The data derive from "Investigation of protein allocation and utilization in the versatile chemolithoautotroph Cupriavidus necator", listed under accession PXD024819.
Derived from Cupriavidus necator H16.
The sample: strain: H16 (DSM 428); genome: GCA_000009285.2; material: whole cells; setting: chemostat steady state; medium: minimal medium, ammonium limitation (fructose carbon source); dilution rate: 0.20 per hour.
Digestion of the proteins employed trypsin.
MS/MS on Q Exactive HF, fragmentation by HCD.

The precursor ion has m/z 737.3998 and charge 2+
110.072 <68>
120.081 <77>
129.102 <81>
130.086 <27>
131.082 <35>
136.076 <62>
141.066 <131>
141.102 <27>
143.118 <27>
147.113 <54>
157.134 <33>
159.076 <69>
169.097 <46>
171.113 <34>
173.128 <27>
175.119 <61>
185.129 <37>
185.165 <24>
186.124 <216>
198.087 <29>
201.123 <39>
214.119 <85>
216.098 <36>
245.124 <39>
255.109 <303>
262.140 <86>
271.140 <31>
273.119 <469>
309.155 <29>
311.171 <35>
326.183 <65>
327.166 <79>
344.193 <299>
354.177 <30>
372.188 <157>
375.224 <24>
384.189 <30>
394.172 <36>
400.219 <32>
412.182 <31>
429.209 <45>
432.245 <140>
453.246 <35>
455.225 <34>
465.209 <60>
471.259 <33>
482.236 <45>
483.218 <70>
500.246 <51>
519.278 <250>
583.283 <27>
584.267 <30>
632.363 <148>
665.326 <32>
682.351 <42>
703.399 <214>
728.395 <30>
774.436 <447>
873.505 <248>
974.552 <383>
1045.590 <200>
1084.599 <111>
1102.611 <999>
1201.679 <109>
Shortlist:
#1 GTNVGATVAALSGLDK 99%
Mods: none | Chemical formula: C62H108N18O23 | Monoisotopic mass: 1472.7835 Da | Bond coverage: 14 of 15 | Precursor neutral mass: 1472.785 Da
Explained peaks: 147.11 = y1+ | 262.14 = y2+ | 375.22 = y3+ | 432.25 = y4+ | 519.28 = y5+ | 632.36 = y6+ | 703.40 = y7+ | 774.44 = y8+ | 873.51 = y9+ | 974.55 = y10+ | 1045.59 = y11+ | 1102.61 = y12+ | 1201.68 = y13+ | 159.08 = b2+ | 273.12 = b3+ | 372.19 = b4+ | 429.21 = b5+ | 500.25 = b6+ | 129.10 = y1-H2O+ | 130.09 = y1-NH3+ | 1084.60 = y12-H2O+ | 141.07 = b2-H2O+ | 255.11 = b3-H2O+ | 354.18 = b4-H2O+ | 412.18 = b5-NH3+ | 482.24 = b6-H2O+ | 483.22 = b6-NH3+ | 583.28 = b7-H2O+ | 584.27 = b7-NH3+ | 682.35 = b8-H2O+ | 131.08 = a2+ | 245.12 = a3+ | 344.19 = a4+ | 728.40 = precursor-H2O++ | 143.12 = int. VA-CO | 157.13 = int. AL-CO | 171.11 = int. VA | 173.13 = int. TV-CO | 185.13 = int. AL | 186.12 = int. NV-CO | 198.09 = int. TN-H2O | 201.12 = int. TV | 214.12 = int. NV | 216.10 = int. TN | 271.14 = int. NVG